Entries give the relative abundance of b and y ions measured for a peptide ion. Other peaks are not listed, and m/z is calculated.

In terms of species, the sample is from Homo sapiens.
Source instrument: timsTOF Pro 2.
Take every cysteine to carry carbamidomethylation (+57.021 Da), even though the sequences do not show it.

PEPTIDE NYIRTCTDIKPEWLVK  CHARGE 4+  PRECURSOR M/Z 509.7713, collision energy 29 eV
771.440;100 = y6
545.345;58 = y4
386.224;48 = y6^2+
547.299;48 = b4
278.114;46 = b2
614.850;45 = y10^2+
359.265;33 = y3
674.387;27 = y5
1137.536;25 = b9
1024.452;18 = b8
899.535;14 = y7

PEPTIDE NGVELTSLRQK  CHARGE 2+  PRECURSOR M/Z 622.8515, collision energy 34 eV
614.314;100 = b6
1073.631;83 = y9
974.563;65 = y8
845.520;65 = y7
631.389;63 = y5
732.436;61 = y6
400.183;46 = b4

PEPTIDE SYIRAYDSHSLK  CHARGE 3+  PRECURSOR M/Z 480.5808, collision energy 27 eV
595.320;100 = y10^2+
676.852;66 = y11^2+
571.320;58 = y5
242.648;39 = y4^2+
538.778;39 = y9^2+
754.388;37 = b6
590.773;36 = b10^2+
869.415;34 = b7
251.103;30 = b2
347.229;28 = y3
647.315;27 = b11^2+
484.288;26 = y4
435.211;23 = b7^2+
547.257;23 = b9^2+
286.164;22 = y5^2+
478.727;22 = b8^2+
260.197;22 = y2
460.727;22 = y8^2+
686.347;21 = y6
920.447;21 = y8
591.325;21 = b5
956.447;21 = b8
520.288;20 = b4
425.209;19 = y7^2+
849.410;19 = y7
1093.506;13 = b9

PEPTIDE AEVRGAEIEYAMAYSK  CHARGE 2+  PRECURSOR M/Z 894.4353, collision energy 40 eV
826.442;100 = b8
713.358;99 = b7
955.484;84 = b9
1554.726;83 = b14
1391.662;72 = b13
456.257;69 = b4
1075.513;50 = y9
1320.625;45 = b12

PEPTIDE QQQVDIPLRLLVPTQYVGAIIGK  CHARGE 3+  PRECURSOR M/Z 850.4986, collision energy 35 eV
1033.622;100 = y19^2+
623.364;97 = y12^2+
573.830;96 = y11^2+
712.362;96 = b6
702.422;85 = b12^2+
657.429;78 = y7
599.278;78 = b5
809.415;77 = b7
871.040;73 = y16^2+
430.302;72 = y4
976.109;66 = y18^2+
1083.156;65 = y20^2+
484.251;63 = b4
919.567;62 = y17^2+
257.124;59 = b2
1245.720;59 = y12
1049.599;58 = y10
539.804;58 = b9^2+
1060.597;57 = b19^2+
1147.186;55 = y21^2+
820.493;46 = y8
1146.652;41 = y11
652.888;38 = b11^2+
948.551;36 = y9
558.361;35 = y6
385.183;32 = b3
1117.139;23 = b20^2+
1403.837;22 = b12
596.346;18 = b10^2+

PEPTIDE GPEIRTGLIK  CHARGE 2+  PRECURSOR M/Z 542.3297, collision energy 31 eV
800.535;100 = y7
937.547;96 = b9
824.462;82 = b8
284.124;66 = b3
929.578;63 = y8
260.197;62 = y2
553.309;61 = b5
531.350;40 = y5
711.378;38 = b7
373.281;33 = y3
430.302;32 = y4
654.357;32 = b6
687.451;29 = y6

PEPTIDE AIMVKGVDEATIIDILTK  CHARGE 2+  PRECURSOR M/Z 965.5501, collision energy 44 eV
987.608;100 = y9
316.169;98 = b3
600.354;95 = b6
1014.529;81 = b10
1330.746;76 = y12
474.329;75 = y4
916.571;73 = y8
589.356;72 = y5
943.492;72 = b9
1116.651;70 = y10
415.237;69 = b4
814.449;61 = b8
1614.931;53 = y15
1515.863;50 = y14
543.332;45 = b5
1387.768;43 = y13
699.422;42 = b7
702.440;42 = y6
1231.678;35 = y11
1228.661;19 = b12